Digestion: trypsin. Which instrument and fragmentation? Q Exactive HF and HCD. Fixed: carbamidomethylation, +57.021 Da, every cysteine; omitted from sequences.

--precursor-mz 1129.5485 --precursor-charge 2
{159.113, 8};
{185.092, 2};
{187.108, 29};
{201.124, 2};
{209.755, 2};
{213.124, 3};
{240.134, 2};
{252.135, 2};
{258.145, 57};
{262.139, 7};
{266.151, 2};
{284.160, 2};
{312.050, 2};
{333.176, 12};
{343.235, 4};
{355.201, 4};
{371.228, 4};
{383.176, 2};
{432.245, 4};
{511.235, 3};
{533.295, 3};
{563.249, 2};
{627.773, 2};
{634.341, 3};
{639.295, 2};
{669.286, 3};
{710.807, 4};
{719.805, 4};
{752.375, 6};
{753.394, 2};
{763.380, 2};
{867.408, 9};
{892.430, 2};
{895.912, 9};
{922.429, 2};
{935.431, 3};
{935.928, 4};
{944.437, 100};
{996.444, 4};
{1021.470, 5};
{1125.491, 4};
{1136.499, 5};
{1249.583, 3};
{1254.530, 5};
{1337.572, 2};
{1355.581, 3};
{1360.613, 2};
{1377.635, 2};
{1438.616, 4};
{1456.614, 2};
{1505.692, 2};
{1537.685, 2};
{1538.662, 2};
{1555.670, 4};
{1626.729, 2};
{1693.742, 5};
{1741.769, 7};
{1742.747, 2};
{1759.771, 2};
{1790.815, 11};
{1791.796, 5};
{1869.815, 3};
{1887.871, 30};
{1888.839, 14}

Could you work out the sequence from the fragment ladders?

A neutral mass of 2257.082 Da follows from the precursor at m/z 1129.5485 with charge 2+.

y-ion ladder, read starting at the C-terminus, from H2O plus a proton (19.018):
y2 262.139: +243.121 = a gap, perhaps D + K, or R + S
y3 333.176: +71.037 = A
y4 432.245: +99.069 = V
y5 533.295: +101.050 = T
y6 634.341: +101.046 = T
y7 763.380: +129.039 = E
y8 892.430: +129.050 = E
y9 1021.470: +129.040 = E
y10 1136.499: +115.029 = D
y11 1249.583: +113.084 = L/I
y12 1377.635: +128.052 = Q
y13 1505.692: +128.057 = Q
y15 1693.742: +188.050 = a gap, perhaps G + M
Spacing between the final y ion and MH+: 564.35 = a gap of unknown composition

The b series is read from the N-terminus and starts from a proton (1.007):
b2 187.108: +186.101 = a gap, perhaps S + V
b3 258.145: +71.037 = A
b4 371.228: +113.083 = L/I
b? 753.394: +382.166 = a gap of unknown composition

Across the two ladders, b 371.228 to the complement of y 1693.742: 194.13 = a gap of unknown composition

Combined: {186.101}AL{194.13}{188.050}QQLDEEETTVA{243.121}. These steps give only the mass of each gap. Mass does not tell L from I, so L stands for either.

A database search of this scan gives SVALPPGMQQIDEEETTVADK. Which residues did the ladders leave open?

The gap of 186.101 is SV, calculated 186.100.
The gap of 194.13 is PP, calculated 194.106.
The gap of 188.050 is GM, calculated 188.062.
The gap of 243.121 is DK, calculated 243.122.
The peptide's calculated mass is 2257.078 Da.

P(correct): 0.99
Interpreted peaks: 159.113 (a2), 187.108 (b2), 201.124 (int(TV)), 240.134 (b3-H2O), 252.135 (int(PPG)), 258.145 (b3), 262.139 (y2), 333.176 (y3), 343.235 (a4), 371.228 (b4), 383.176 (int(PPGM)), 432.245 (y4), 511.235 (int(PPGMQ)), 533.295 (y5), 634.341 (y6), 639.295 (int(PPGMQQ)), 753.394 (b8), 763.380 (y7), 892.430 (y8), 895.912 (y16++), 935.431 (y17-H2O++), 935.928 (y17-NH3++), 944.437 (y17++), 1021.470 (y9), 1136.499 (y10), 1249.583 (y11), 1360.613 (y12-NH3), 1377.635 (y12), 1505.692 (y13), 1693.742 (y15), 1790.815 (y16), 1887.871 (y17)